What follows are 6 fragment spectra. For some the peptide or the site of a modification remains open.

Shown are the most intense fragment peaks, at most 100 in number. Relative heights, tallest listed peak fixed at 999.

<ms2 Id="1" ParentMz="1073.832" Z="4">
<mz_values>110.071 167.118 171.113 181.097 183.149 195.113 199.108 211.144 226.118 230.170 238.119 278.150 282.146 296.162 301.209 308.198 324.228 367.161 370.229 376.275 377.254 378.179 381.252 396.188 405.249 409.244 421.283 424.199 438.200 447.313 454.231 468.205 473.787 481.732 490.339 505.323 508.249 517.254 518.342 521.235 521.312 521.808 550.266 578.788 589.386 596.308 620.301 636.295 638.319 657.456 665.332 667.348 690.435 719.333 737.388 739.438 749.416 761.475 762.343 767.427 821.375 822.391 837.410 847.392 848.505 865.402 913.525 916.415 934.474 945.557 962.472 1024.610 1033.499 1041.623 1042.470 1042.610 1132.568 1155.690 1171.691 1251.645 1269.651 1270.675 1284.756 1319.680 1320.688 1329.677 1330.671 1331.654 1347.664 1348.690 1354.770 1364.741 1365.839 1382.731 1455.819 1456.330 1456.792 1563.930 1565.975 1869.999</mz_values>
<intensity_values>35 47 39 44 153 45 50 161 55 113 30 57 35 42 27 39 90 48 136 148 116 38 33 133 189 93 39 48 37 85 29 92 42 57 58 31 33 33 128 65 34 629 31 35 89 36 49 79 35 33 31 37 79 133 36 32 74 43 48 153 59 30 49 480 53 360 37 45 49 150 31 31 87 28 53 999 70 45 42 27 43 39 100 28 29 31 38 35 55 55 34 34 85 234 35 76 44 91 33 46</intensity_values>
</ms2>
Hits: {"[TMT6plex]-AS[Phospho]PATQPPPLLPPSNPGPDATVVGSAPTPLLPPSATAAAK[TMT6plex]": 0.90}
Chemical formula: C185[13C]8H314N45[15N]2O60P
Bonds covered: 17 of 39
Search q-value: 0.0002
Species: Rattus norvegicus
Stretches of unproven order: P3-A4, T5-Q6, P7-L10, P12-A26, P27-T28, P29-L30
Peak identities: 167.118 -> internal PP-CO, 171.113 -> internal PT-CO, 181.097 -> internal PT-H2O, 183.149 -> internal PL-CO, 195.113 -> internal PP, 199.108 -> internal PT, 211.144 -> internal PL, 226.118 -> internal QP, 230.170 -> cleaved tag, 278.150 -> internal PTP-H2O, 282.146 -> internal PPS, 296.162 -> internal PTP, 301.209 -> b1, 308.198 -> internal PPL, 324.228 -> internal PLL, 367.161 -> internal PGPD, 370.229 -> b2-H3PO4, 376.275 -> y1, 396.188 -> internal PPSN, 405.249 -> internal PPPL, 409.244 -> internal PTPL, 421.283 -> internal PPLL, 438.200 -> internal PGPDA, 447.313 -> y2, 454.231 -> internal PPSAT, 468.205 -> b2, 521.808 -> y9++, 550.266 -> internal PPSNPG, 589.386 -> y4, 636.295 -> b4, 690.435 -> y5, 719.333 -> b5-H2O, 761.475 -> y6, 767.427 -> b6-H3PO4, 837.410 -> a6, 847.392 -> b6-H2O, 848.505 -> y7, 865.402 -> b6, 945.557 -> y8, 1042.610 -> y9, 1155.690 -> y10, 1251.645 -> b10-H2O, 1269.651 -> b10, 1284.756 -> b11-H3PO4, 1365.839 -> y12, 1382.731 -> b11, 1563.930 -> y14

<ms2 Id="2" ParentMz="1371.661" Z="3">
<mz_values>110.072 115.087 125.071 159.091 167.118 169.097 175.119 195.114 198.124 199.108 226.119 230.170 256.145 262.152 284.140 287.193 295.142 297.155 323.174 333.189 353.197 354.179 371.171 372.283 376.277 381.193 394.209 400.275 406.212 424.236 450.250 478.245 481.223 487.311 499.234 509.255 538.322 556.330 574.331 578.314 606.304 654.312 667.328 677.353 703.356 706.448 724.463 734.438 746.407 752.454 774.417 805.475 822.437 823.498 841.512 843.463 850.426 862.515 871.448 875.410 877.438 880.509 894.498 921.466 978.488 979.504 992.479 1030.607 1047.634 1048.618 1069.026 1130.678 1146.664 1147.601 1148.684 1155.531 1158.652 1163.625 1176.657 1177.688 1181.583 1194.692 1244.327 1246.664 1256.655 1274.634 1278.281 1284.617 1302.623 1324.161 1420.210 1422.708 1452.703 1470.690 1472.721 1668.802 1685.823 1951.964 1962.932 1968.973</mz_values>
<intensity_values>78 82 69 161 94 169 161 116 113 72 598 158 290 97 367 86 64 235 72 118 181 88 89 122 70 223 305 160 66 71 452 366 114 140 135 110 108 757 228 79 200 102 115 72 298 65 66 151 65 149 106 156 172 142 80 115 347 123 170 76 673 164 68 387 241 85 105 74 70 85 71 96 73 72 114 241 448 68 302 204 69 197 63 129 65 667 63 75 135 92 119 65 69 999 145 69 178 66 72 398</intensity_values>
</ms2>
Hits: {"[TMT6plex]-GISS[Phospho]PVAGPAQPPPWPQPAPWSQPAFYDSSEQIASR": 0.90}
Chemical formula: C182[13C]4H272N46[15N]O57P
Bonds covered: 16 of 35
Stretches of unproven order: P5-V6, P9-Q11, P12-Q23, P24-F26, S29-E31, Q32-I33
Peak identities: 159.091 -> imm. W, 175.119 -> y1, 226.119 -> internal AGP, 230.170 -> cleaved tag, 262.152 -> y2, 287.193 -> b1, 297.155 -> internal PAQ, 323.174 -> internal QPP, 333.189 -> y3, 354.179 -> internal GPAQ, 371.171 -> internal PWS, 372.283 -> a2, 381.193 -> internal PPW, 394.209 -> internal PAQP, 400.275 -> b2, 478.245 -> internal PPPW, 487.311 -> b3, 499.234 -> internal PWSQ, 509.255 -> internal PWPQ, 556.330 -> b4-H3PO4, 574.331 -> y5, 606.304 -> internal PPWPQ, 654.312 -> b4, 703.356 -> internal PPPWPQ, 752.454 -> b6-H3PO4, 822.437 -> a6, 823.498 -> b7-H3PO4, 850.426 -> b6, 877.438 -> y8, 880.509 -> b8-H3PO4, 921.466 -> b7, 978.488 -> b8, 992.479 -> y9, 1155.531 -> y10, 1176.657 -> b11-H3PO4, 1274.634 -> b11, 1470.690 -> y13

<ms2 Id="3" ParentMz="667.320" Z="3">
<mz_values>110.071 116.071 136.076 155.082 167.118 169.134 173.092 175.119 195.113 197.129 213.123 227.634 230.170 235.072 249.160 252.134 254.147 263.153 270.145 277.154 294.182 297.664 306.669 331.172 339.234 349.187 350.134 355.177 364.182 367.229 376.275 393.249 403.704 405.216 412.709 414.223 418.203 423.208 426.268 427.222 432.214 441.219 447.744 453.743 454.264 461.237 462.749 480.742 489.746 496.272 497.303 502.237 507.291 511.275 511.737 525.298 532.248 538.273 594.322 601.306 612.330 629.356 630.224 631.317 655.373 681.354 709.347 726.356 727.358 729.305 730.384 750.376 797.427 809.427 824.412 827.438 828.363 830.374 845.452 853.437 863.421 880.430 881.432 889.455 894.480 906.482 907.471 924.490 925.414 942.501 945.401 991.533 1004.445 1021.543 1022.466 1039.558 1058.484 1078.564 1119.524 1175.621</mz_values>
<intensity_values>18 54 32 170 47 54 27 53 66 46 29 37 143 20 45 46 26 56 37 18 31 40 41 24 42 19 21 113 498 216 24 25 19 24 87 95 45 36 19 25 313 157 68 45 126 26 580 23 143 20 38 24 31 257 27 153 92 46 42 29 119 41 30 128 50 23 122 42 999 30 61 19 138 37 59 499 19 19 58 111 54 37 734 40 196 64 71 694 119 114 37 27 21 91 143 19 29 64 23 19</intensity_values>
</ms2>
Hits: {"[TMT6plex]-HSASDPGPPPVVNS[Phospho]SSR": 0.35, "[TMT6plex]-HSASDPGPPPVVNSSS[Phospho]R": 0.30, "[TMT6plex]-HSASDPGPPPVVNSS[Phospho]SR": 0.30}
Positional isomers that this scan does not fully resolve.
Species: Rattus norvegicus
Peak identities for the first candidate: 110.071 -> imm. H, 155.082 -> internal PG, 167.118 -> internal PP-CO, 169.134 -> internal PV-CO, 175.119 -> y1, 195.113 -> internal PP, 197.129 -> internal PV, 227.634 -> b2++, 230.170 -> cleaved tag, 252.134 -> internal PGP, 254.147 -> b3-H2O++, 263.153 -> b3++, 294.182 -> internal PPV, 297.664 -> b4-H2O++, 306.669 -> b4++, 331.172 -> y3-H2O, 339.234 -> a1, 349.187 -> y3, 355.177 -> b5-H2O++, 364.182 -> b5++, 367.229 -> b1, 393.249 -> internal PPVV, 403.704 -> b6-H2O++, 412.709 -> b6++, 414.223 -> y8-H3PO4++, 418.203 -> y4-H3PO4, 426.268 -> a2, 432.214 -> b7-H2O++, 441.219 -> b7++, 454.264 -> b2, 462.749 -> y9-H3PO4++, 480.742 -> b8-H2O++, 489.746 -> b8++, 497.303 -> a3, 507.291 -> b3-H2O, 511.275 -> y10-H3PO4++, 511.737 -> y9++, 525.298 -> b3, 532.248 -> y5-H3PO4, 538.273 -> b9++, 594.322 -> b4-H2O, 612.330 -> b4, 630.224 -> y5, 631.317 -> y6-H3PO4, 709.347 -> b5-H2O, 727.358 -> b5, 730.384 -> y7-H3PO4, 824.412 -> b6, 827.438 -> y8-H3PO4, 828.363 -> y7, 853.437 -> a7, 863.421 -> b7-H2O, 881.432 -> b7, 924.490 -> y9-H3PO4, 925.414 -> y8, 1021.543 -> y10-H3PO4, 1022.466 -> y9, 1078.564 -> y11-H3PO4, 1119.524 -> y10, 1175.621 -> y12-H3PO4

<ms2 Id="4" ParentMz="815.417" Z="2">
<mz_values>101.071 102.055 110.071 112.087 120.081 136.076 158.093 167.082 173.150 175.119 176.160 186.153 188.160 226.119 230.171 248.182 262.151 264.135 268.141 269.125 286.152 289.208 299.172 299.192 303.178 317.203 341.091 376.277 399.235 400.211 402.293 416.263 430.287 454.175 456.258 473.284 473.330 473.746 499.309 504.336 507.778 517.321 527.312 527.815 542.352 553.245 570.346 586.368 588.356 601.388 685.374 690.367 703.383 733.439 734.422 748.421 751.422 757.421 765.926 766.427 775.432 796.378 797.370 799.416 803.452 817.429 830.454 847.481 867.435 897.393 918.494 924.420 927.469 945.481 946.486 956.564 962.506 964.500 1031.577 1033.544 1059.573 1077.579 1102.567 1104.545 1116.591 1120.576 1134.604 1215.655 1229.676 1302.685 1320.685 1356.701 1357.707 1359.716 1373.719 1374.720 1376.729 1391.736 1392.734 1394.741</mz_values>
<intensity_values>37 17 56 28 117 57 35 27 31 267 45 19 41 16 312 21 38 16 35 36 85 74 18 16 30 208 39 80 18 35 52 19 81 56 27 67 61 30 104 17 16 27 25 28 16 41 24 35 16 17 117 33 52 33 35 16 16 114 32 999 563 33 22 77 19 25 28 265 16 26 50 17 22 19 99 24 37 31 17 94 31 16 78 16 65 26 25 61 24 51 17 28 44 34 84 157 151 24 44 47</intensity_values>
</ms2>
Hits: {"[TMT6plex]-SLS[Phospho]ADNFIGIQR": 0.99}
Chemical formula: C65[13C]4H114N18[15N]O24P
Bonds covered: 11 of 11
Species: Rattus norvegicus
Stretches of unproven order: none
Peak identities: 101.071 -> imm. Q, 112.087 -> imm. R-NH3, 120.081 -> imm. F, 158.093 -> y1-NH3, 175.119 -> y1, 230.171 -> cleaved tag, 286.152 -> y2-NH3, 289.208 -> a1, 299.172 -> internal GIQ, 303.178 -> y2, 317.203 -> b1, 399.235 -> y3-NH3, 402.293 -> a2, 416.263 -> y3, 430.287 -> b2, 456.258 -> y4-NH3, 473.284 -> y4, 499.309 -> b3-H3PO4, 570.346 -> b4-H3PO4, 586.368 -> y5, 685.374 -> b5-H3PO4, 733.439 -> y6, 766.427 -> parent-H3PO4++, 799.416 -> b6-H3PO4, 830.454 -> y7-NH3, 847.481 -> y7, 897.393 -> b6, 945.481 -> y8-NH3, 946.486 -> b7-H3PO4, 962.506 -> y8, 1033.544 -> y9, 1059.573 -> b8-H3PO4, 1102.567 -> y10-H3PO4, 1116.591 -> b9-H3PO4, 1215.655 -> y11-H3PO4, 1229.676 -> b10-H3PO4

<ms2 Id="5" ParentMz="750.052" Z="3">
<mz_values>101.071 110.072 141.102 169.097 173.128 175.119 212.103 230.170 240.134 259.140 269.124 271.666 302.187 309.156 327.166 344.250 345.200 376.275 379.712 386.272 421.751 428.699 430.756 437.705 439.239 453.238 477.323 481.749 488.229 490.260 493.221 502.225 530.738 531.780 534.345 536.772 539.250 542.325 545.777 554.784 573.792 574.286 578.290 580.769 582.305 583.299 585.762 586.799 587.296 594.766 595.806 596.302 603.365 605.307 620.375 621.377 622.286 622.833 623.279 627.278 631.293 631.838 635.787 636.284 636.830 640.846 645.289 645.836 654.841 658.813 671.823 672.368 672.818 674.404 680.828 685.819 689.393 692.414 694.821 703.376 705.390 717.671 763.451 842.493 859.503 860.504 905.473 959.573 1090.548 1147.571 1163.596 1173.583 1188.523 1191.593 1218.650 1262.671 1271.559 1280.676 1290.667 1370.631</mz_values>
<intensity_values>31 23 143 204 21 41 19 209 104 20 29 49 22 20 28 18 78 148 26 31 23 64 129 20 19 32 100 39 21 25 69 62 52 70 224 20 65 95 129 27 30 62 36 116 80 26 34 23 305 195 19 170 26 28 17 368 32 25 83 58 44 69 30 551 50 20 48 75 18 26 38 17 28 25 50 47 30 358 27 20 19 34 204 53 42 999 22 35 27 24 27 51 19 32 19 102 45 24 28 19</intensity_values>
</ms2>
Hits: {"[TMT6plex]-RSS[Phospho]FSEGQTVPAASGTK[TMT6plex]": 0.60, "[TMT6plex]-RS[Phospho]SFSEGQTVPAASGTK[TMT6plex]": 0.40}
Positional isomers that this scan does not fully resolve.
Peak identities for the first candidate: 101.071 -> imm. Q, 141.102 -> internal PA-CO, 169.097 -> internal PA, 230.170 -> cleaved tag, 240.134 -> internal PAA, 271.666 -> b3-H3PO4++, 302.187 -> y4-H2O++, 327.166 -> internal PAAS, 345.200 -> b4-H3PO4++, 376.275 -> y1, 386.272 -> b1, 421.751 -> y7-H2O++, 428.699 -> b5-H2O++, 430.756 -> y7++, 437.705 -> b5++, 453.238 -> b6-H3PO4++, 477.323 -> y2, 481.749 -> b7-H3PO4++, 493.221 -> b6-H2O++, 502.225 -> b6++, 530.738 -> b7++, 534.345 -> y3, 542.325 -> b3-H3PO4, 545.777 -> b8-H3PO4++, 585.762 -> b8-H2O++, 594.766 -> b8++, 596.302 -> b9-H3PO4++, 603.365 -> y4-H2O, 621.377 -> y4, 622.286 -> b3-H2O, 623.279 -> b3-NH3, 636.284 -> b9-H2O++, 645.289 -> b9++, 645.836 -> b10-H3PO4++, 674.404 -> y5-H2O, 685.819 -> b10-H2O++, 689.393 -> b4-H3PO4, 692.414 -> y5, 694.821 -> b10++, 763.451 -> y6, 842.493 -> y7-H2O, 860.504 -> y7, 905.473 -> b6-H3PO4, 959.573 -> y8, 1090.548 -> b8-H3PO4, 1188.523 -> b8, 1191.593 -> b9-H3PO4, 1271.559 -> b9-H2O, 1290.667 -> b10-H3PO4, 1370.631 -> b10-H2O

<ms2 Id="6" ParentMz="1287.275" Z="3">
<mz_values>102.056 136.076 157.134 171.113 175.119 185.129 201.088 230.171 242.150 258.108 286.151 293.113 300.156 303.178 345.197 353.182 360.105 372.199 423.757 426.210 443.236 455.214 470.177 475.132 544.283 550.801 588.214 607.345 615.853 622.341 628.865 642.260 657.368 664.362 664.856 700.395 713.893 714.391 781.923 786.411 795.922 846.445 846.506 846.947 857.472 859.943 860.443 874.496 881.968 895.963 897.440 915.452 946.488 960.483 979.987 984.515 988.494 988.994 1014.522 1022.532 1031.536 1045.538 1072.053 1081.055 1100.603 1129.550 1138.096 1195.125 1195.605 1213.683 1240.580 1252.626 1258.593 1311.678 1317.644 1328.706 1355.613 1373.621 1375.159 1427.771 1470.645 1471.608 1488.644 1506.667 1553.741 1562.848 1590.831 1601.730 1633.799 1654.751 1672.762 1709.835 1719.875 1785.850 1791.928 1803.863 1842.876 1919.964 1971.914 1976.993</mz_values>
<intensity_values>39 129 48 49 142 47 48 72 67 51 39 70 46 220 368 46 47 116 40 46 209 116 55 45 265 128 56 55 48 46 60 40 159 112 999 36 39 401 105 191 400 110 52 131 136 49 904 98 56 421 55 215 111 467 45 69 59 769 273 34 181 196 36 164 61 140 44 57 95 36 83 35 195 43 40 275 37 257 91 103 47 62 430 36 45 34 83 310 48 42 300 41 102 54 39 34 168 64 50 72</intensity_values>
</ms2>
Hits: {"[TMT6plex]-DYRPIPELDVYEAEGLALDDEDVEELTAS[Phospho]QR": 0.99}
Chemical formula: C161[13C]4H257N39[15N]O64P
Bonds covered: 20 of 30
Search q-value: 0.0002
Stretches of unproven order: Y2-R3, P4-I5, P6-E7, L18-D19, E21-L26, T27-A28
Peak identities: 102.056 -> imm. E, 136.076 -> imm. Y, 157.134 -> internal LA-CO, 171.113 -> internal GL, 175.119 -> y1, 185.129 -> internal LA, 201.088 -> internal EA, 230.171 -> cleaved tag, 242.150 -> internal GLA, 258.108 -> internal AEG, 286.151 -> y2-NH3, 293.113 -> internal YE, 300.156 -> internal EGL, 303.178 -> y2, 345.197 -> b1, 360.105 -> internal DDE, 372.199 -> y3-H3PO4, 443.236 -> y4-H3PO4, 455.214 -> internal PELD, 470.177 -> y3, 475.132 -> internal DDED, 544.283 -> y5-H3PO4, 550.801 -> b7++, 607.345 -> b8++, 642.260 -> y5, 657.368 -> y6-H3PO4, 664.362 -> b3, 664.856 -> b9++, 714.391 -> b10++, 786.411 -> y7-H3PO4, 795.922 -> b11++, 846.506 -> a5, 857.472 -> b5-NH3, 860.443 -> b12++, 874.496 -> b5, 895.963 -> b13++, 915.452 -> y8-H3PO4, 960.483 -> b14++, 979.987 -> b15-H2O++, 988.994 -> b15++, 1014.522 -> y9-H3PO4, 1045.538 -> b16++, 1072.053 -> b17-H2O++, 1081.055 -> b17++, 1100.603 -> b7, 1129.550 -> y10-H3PO4, 1213.683 -> b8, 1252.626 -> b20++, 1258.593 -> y11-H3PO4, 1311.678 -> b9-NH3, 1328.706 -> b9, 1373.621 -> y12-H3PO4, 1427.771 -> b10, 1471.608 -> y12, 1488.644 -> y13-H3PO4, 1562.848 -> a11, 1590.831 -> b11, 1601.730 -> y14-H3PO4, 1672.762 -> y15-H3PO4, 1719.875 -> b12, 1785.850 -> y16-H3PO4, 1842.876 -> y17-H3PO4, 1919.964 -> b14, 1971.914 -> y18-H3PO4, 1976.993 -> b15

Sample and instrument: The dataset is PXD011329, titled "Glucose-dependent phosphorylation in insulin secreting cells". The sample was taken from Rattus norvegicus. RIPA lysis, TCEP reduction, iodoacetamide alkylation, methanol/chloroform precipitation, trypsin/LysC digestion, TMT10plex labelling and pooling, TiO2 phosphopeptide enrichment; nano RP-LC MS/MS on an LTQ Orbitrap Elite with C18 PepMap columns. The protease used was trypsin. The data come from LTQ Orbitrap Elite.